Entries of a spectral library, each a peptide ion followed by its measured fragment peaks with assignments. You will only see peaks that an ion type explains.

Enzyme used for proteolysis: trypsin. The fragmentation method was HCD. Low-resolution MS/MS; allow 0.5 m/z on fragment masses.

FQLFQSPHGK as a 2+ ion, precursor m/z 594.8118
914.5(298) [y8 isotope]
913.4(763) [y8]
801.3(181) [y7 isotope]
800.3(565) [y7]
782.3(101) [y7-H2O]
653.2(280) [y6]
636.3(280) [y6-NH3 or a5]
525.2(429) [y5]
507.3(103) [y5-H2O]
438.2(627) [y4]
420.2(215) [y4-H2O]
389.1(161) [b3]
341.1(537) [y3]
323.2(132) [y3-H2O]
276.1(999) [b2]
259.0(324) [b2-NH3]
204.1(431) [y2]
147.1(110) [y1]
129.1(491) [y1-H2O]
110.0(158) [Imm-H]
Probability correct: 0.99

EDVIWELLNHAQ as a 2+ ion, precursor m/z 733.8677
1123.6(104) [y9]
1011.5(95) [y8 isotope]
1010.5(417) [y8]
993.4(173) [y8-NH3]
824.4(243) [y7]
696.2(103) [y6 isotope]
695.4(281) [y6]
678.3(163) [y6-NH3]
643.2(74) [b5]
582.2(225) [y5]
469.1(324) [y4]
457.2(80) [b4]
429.1(278) [a4]
356.2(86) [y3 isotope]
355.1(501) [y3]
348.1(75) [y6 2+]
344.1(592) [b3]
316.1(217) [a3]
245.0(999) [b2]
227.0(318) [b2-H2O]
217.0(126) [a2]
159.1(166) [Imm-W]
Probability correct: 0.99